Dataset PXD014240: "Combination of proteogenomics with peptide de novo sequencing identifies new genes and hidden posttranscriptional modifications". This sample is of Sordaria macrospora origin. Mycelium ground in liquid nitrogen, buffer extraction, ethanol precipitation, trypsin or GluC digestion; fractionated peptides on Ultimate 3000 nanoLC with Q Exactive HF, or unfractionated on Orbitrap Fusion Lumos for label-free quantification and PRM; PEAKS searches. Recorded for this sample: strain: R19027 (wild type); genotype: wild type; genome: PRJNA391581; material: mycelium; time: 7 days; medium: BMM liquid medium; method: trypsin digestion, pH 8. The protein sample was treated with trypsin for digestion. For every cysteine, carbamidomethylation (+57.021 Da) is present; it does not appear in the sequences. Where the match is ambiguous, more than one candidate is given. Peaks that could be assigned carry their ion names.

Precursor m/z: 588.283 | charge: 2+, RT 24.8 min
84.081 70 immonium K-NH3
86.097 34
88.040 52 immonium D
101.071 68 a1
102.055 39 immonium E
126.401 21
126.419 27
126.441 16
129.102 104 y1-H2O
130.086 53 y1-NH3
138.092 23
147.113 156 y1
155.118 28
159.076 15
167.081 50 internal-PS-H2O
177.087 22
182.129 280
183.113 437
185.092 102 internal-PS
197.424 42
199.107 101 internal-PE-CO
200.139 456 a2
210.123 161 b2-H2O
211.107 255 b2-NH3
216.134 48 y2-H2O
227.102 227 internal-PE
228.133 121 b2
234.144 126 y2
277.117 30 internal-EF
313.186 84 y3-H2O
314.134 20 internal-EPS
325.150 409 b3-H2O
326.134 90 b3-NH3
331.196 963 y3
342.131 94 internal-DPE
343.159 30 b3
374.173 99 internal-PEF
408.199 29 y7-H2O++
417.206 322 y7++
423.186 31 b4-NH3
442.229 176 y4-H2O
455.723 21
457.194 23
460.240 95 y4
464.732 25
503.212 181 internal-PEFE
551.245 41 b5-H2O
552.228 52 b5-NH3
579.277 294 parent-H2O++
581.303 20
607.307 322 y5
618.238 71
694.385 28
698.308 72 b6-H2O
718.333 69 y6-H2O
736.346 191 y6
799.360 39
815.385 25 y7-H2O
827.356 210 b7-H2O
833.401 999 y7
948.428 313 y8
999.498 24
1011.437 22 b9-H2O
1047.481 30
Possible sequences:
  QVDPEFEPSK: confident
Calculated mass: 1174.5506 Da | Cleavages seen: 8 of 9 | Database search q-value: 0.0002 | Taxon: Sordaria macrospora | Neutral mass: 1174.551 Da